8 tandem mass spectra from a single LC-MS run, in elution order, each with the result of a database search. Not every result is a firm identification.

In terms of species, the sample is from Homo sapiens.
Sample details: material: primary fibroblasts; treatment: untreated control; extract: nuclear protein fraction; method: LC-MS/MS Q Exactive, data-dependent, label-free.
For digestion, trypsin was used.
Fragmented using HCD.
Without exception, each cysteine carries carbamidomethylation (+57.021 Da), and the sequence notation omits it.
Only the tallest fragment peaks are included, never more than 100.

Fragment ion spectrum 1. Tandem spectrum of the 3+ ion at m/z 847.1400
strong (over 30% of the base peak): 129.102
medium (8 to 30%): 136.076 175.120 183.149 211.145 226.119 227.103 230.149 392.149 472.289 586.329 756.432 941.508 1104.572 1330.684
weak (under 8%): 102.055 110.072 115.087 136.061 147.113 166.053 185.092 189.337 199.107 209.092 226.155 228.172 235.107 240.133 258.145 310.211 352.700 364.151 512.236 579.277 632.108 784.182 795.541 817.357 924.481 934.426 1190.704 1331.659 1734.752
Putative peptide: KTKPIVKPQTSPEYGQGINPISR at M+1
Reliability: 90%
Modified residues: none
Molecular formula: C113H188N32O34
Monoisotopic mass: 2537.3966 Da
Measured neutral mass: 2538.398 Da (M+1 peak)
Fragment annotation:
ion	m/z
imm(E)	102.055
imm(Y)	136.076
y(1)	175.120
b(2)	230.149
int(PIV)	310.211
y(4)	472.289
y(5)	586.329
y(7)	756.432
b(7)	795.541
y(9)-NH3	924.481
y(9)	941.508
y(10)	1104.572
b(11)-H2O	1190.704
y(12)	1330.684

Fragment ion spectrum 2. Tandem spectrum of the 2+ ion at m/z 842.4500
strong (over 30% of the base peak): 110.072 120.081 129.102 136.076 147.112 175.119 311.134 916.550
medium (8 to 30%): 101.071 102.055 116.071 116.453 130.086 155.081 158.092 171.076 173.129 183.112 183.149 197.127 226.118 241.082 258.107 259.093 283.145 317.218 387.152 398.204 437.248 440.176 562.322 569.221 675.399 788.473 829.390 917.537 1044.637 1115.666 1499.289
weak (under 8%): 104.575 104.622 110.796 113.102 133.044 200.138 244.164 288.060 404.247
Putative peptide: [Gln->pyro-Glu]-QAQEEAKGALLGTSGLK
Reliability: 99%
Modified residues: cyclisation to pyroglutamate on the N-terminus
Molecular formula: C72H122N20O26
Monoisotopic mass: 1682.8839 Da
Measured neutral mass: 1682.885 Da
Fragment annotation:
ion	m/z
imm(Q)	101.071
imm(E)	102.055
y(1)-H2O	129.102
y(1)-NH3	130.086
y(1)	147.112
a(2)	155.081
a(3)	283.145
b(3)	311.134
y(3)	317.218
int(QEE)	387.152
y(4)	404.247
b(4)	440.176
y(6)	562.322
b(5)	569.221
y(7)	675.399
y(8)	788.473
y(10)	916.550
y(11)	1044.637
y(12)	1115.666

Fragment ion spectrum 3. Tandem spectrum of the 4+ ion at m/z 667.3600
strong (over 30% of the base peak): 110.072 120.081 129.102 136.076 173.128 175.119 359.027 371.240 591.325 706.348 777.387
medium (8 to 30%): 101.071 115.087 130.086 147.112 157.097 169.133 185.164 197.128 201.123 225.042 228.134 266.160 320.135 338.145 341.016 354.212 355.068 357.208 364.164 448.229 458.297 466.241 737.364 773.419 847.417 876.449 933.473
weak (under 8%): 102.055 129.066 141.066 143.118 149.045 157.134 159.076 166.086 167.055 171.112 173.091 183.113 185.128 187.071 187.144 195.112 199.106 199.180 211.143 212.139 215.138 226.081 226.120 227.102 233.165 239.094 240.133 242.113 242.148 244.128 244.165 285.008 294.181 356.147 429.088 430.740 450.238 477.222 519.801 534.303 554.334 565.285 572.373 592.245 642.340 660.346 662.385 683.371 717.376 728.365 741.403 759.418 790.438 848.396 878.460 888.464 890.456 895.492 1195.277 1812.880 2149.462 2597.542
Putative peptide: EAHKPPVFIEKLQNTGVADGYPVR at M+1
Reliability: 90%
Modified residues: none
Molecular formula: C121H189N33O35
Monoisotopic mass: 2664.4024 Da
Measured neutral mass: 2665.411 Da (M+1 peak)
Fragment annotation:
ion	m/z
imm(Q)	101.071
a(1)	102.055
imm(H)	110.072
imm(F)	120.081
int(GV-CO)	129.102
imm(Y)	136.076
int(TG-H2O)	141.066
int(VA-CO)	143.118
int(GV)	157.097
int(TG)	159.076
int(PV-CO)	169.133
int(VA)	171.112
a(2)	173.091
y(1)	175.119
int(AD)	187.071
int(PP)	195.112
int(PV)	197.128
int(GVA)	228.134
int(LQ)	242.148
int(HK)	266.160
int(PPV)	294.181
b(3)-H2O	320.135
b(3)	338.145
y(3)-NH3	354.212
y(3)	371.240
b(4)-H2O	448.229
b(4)	466.241
y(4)	534.303
int(PPVFI)	554.334
y(5)	591.325
b(6)-H2O	642.340
b(6)	660.346
int(PPVFIE)	683.371
y(6)	706.348
b(7)-H2O	741.403
b(7)	759.418
y(7)	777.387
y(8)	876.449
b(8)-H2O	888.464
y(9)	933.473

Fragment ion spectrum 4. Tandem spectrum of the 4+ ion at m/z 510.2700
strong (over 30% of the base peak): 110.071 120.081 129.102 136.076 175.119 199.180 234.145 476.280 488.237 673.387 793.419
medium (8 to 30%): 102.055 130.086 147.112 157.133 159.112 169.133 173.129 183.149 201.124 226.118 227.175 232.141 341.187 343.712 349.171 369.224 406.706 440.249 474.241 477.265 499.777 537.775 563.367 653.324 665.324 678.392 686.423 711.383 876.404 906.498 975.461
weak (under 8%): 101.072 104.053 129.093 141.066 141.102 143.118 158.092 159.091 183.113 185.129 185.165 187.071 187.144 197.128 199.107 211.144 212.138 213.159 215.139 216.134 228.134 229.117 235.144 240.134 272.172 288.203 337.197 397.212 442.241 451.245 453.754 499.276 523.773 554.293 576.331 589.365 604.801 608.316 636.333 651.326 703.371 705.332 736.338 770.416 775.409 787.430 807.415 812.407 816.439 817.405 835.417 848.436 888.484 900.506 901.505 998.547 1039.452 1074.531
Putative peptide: MGVGRLDM[Oxidation]YVLNPVKDSK
Reliability: 55%
Lower-ranked matches: M[Oxidation]GVGRLDMYVLNPVKDSK (prob. 35%)
The doubt is over which residue is modified.
Measured neutral mass: 2037.051 Da
Fragment annotation for the leading candidate:
ion	m/z
imm(M)	104.053
y(1)-H2O	129.102
y(1)-NH3	130.086
imm(Y)	136.076
y(1)	147.112
y(2)-H2O	216.134
y(2)	234.145
y(6)²⁺	337.197
y(3)	349.171
int(PVKD)	440.249
y(8)-NH3²⁺	442.241
y(4)	477.265
y(5)	576.331
y(17)³⁺	636.333
y(6)	673.387
y(7)	787.430
b(8)-CH4SO	812.407
b(8)	876.404
y(8)	900.506
b(10)-CH4SO	1074.531

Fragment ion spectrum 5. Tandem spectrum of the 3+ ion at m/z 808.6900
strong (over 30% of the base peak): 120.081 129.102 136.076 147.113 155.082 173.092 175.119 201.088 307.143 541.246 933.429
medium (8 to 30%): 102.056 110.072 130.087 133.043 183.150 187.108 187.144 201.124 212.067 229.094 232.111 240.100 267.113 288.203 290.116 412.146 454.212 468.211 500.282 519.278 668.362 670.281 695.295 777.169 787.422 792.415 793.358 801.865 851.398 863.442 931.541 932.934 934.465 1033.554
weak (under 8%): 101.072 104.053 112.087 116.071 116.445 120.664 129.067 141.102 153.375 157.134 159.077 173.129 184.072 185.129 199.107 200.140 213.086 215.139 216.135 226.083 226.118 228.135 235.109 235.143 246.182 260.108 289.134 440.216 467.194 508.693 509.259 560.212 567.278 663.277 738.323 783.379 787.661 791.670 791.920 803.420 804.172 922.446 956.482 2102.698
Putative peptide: AENNMYVQQRDEYLESFCK
Reliability: 99%
Modified residues: only the fixed ones
Molecular formula: C103H154N28O36S2
Monoisotopic mass: 2423.0522 Da
Measured neutral mass: 2423.048 Da
Fragment annotation:
ion	m/z
imm(Q)	101.072
imm(E)	102.056
imm(M)	104.053
imm(R-NH3)	112.087
imm(F)	120.081
y(1)-H2O	129.102
y(1)-NH3	130.087
imm(C(cam))	133.043
imm(Y)	136.076
y(1)	147.113
a(2)	173.092
b(2)	201.088
y(2)-H2O	289.134
y(2)-NH3	290.116
y(2)	307.143
b(4)-NH3	412.146
y(3)	454.212
y(4)	541.246
b(5)	560.212
y(5)	670.281
y(6)	783.379
y(12)-NH3²⁺	793.358
y(12)²⁺	801.865
y(13)²⁺	851.398
y(14)²⁺	932.934

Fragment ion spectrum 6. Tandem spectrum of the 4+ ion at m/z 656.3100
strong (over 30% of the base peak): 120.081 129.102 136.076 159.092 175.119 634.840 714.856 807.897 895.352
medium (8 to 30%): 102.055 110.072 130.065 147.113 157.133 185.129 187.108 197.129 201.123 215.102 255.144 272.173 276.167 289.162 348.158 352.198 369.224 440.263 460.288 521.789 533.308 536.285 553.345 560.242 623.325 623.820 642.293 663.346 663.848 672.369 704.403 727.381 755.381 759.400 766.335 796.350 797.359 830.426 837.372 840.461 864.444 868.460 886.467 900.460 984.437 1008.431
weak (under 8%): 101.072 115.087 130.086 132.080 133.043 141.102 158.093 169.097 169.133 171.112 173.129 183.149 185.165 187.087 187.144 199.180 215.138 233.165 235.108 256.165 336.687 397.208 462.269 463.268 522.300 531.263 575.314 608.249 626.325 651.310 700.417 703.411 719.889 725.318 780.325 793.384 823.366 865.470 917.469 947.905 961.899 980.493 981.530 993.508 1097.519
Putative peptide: SGRDSGYGDIWCPERGEFLAPPR
Reliability: 99%
Modified residues: only the fixed ones
Molecular formula: C114H168N34O36S
Monoisotopic mass: 2621.2081 Da
Measured neutral mass: 2621.211 Da
Fragment annotation:
ion	m/z
imm(E)	102.055
imm(F)	120.081
imm(C(cam))	133.043
imm(Y)	136.076
int(AP-CO)	141.102
int(LA-CO)	157.133
y(1)-NH3	158.093
imm(W)	159.092
int(AP)	169.097
y(1)	175.119
int(LA)	185.129
y(2)-NH3	255.144
y(2)	272.173
y(3)-NH3	352.198
y(3)	369.224
y(4)	440.263
y(9)²⁺	521.789
y(5)	553.345
b(6)	560.242
y(11)-NH3²⁺	626.325
y(11)²⁺	634.840
y(6)	700.417
y(12)²⁺	714.856
b(8)	780.325
y(13)²⁺	807.897
y(14)²⁺	864.444
y(8)-H2O	868.460
y(8)	886.467
b(9)	895.352
b(17)²⁺	961.899
b(10)	1008.431

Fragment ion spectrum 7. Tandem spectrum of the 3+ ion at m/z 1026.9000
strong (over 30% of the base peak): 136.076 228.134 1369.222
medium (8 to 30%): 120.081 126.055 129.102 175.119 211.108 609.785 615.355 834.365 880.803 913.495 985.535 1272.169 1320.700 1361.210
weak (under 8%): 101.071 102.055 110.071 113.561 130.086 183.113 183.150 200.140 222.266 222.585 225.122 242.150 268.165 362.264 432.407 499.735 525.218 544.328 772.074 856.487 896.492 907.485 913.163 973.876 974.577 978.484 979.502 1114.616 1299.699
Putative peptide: INIPPPSVNRTEIVFTGEKEQLAQAVAR at M+1
Reliability: 90%
Modified residues: none
Molecular formula: C136H225N39O42
Monoisotopic mass: 3076.6669 Da
Measured neutral mass: 3077.678 Da (M+1 peak)
Fragment annotation:
ion	m/z
imm(Q)	101.071
imm(E)	102.055
imm(F)	120.081
y(1)	175.119
a(2)	200.140
b(2)-NH3	211.108
b(2)	228.134
int(QL)	242.150
y(5)	544.328
y(6)	615.355
y(8)	856.487
y(9)	985.535
y(23)²⁺	1272.169
y(12)	1299.699
y(24)²⁺	1320.700
y(25)²⁺	1369.222

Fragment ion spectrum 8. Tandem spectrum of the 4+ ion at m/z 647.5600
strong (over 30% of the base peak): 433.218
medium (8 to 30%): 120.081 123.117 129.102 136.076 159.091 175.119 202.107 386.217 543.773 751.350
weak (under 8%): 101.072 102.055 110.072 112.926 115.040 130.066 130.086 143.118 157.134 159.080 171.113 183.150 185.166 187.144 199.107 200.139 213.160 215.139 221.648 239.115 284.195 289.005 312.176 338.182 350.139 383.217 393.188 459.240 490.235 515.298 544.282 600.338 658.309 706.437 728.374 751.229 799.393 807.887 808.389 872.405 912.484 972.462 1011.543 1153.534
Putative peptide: KALDQASEEIWNDFREAAEAHR at M+1
Reliability: 50%
Lower-ranked matches: KALDQ[Deamidated]ASEEIWNDFREAAEAHR (prob. 40%)
The 1 Da shift has two readings: isotope or deamidation.
Measured neutral mass: 2586.211 Da (M+1 peak)
Fragment annotation for the leading candidate:
ion	m/z
imm(Q)	101.072
imm(E)	102.055
imm(H)	110.072
imm(F)	120.081
imm(W)	159.091
y(1)	175.119
b(2)	200.139
y(2)	312.176
y(3)	383.217
int(FRE)	433.218
y(9)²⁺	543.773
y(11)²⁺	658.309
y(12)²⁺	751.350
y(13)²⁺	807.887
y(13)²⁺ M+1	808.389
y(14)²⁺	872.405
b(9)	972.462